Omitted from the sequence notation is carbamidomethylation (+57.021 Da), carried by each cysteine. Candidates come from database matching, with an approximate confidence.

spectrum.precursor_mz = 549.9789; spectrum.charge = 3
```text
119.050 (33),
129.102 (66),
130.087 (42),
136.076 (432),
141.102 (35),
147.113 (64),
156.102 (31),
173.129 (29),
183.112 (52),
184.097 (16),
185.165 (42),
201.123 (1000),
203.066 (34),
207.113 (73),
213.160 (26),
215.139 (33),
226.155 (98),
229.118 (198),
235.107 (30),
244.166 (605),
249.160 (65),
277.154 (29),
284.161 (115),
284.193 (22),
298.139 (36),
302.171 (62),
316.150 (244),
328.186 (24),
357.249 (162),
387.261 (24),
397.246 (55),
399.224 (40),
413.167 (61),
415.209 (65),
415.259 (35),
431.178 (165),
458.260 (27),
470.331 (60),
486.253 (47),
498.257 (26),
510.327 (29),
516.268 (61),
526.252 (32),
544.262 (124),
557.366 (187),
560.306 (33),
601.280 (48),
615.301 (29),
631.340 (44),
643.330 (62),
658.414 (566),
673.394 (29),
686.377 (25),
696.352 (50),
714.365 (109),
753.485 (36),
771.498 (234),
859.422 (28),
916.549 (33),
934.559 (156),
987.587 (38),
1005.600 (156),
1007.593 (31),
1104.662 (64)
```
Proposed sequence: DLSDIVAYLTSILPK (99%)
Chemical formula: C76H126N16O24
Error: +1.1 ppm
Matched intensity: 88%
Bond coverage: 13 of 14
Neutral mass: 1646.915 Da
Ion assignments: {"y1-18": 129.10, "y1-17": 130.09, "immonium Y": 136.08, "y1": 147.11, "int. IV-28": 185.17, "a2": 201.12, "int. SD": 203.07, "int. AY-28": 207.11, "int. IV": 213.16, "int. LT": 215.14, "y2-18": 226.16, "b2": 229.12, "int. AY": 235.11, "y2": 244.17, "int. YL-28": 249.16, "int. YL": 277.15, "int. LTS-18": 284.16, "b3-18": 298.14, "int. LTS": 302.17, "b3": 316.15, "int. DIV": 328.19, "y3": 357.25, "int. DIVA": 399.22, "b4-18": 413.17, "b4": 431.18, "y4": 470.33, "a5": 516.27, "b5-18": 526.25, "b5": 544.26, "y5": 557.37, "b6": 643.33, "y6": 658.41, "b7-18": 696.35, "b7": 714.37, "y7-18": 753.49, "y7": 771.50, "b8-18": 859.42, "y8-18": 916.55, "y8": 934.56, "y9-18": 987.59, "y9": 1005.60, "y10": 1104.66}

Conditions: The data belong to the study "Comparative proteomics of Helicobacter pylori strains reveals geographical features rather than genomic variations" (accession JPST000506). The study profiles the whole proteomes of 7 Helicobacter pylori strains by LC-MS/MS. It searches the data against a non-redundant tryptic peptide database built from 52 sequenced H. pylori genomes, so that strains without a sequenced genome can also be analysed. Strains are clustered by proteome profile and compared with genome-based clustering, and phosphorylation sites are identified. Digestion: trypsin.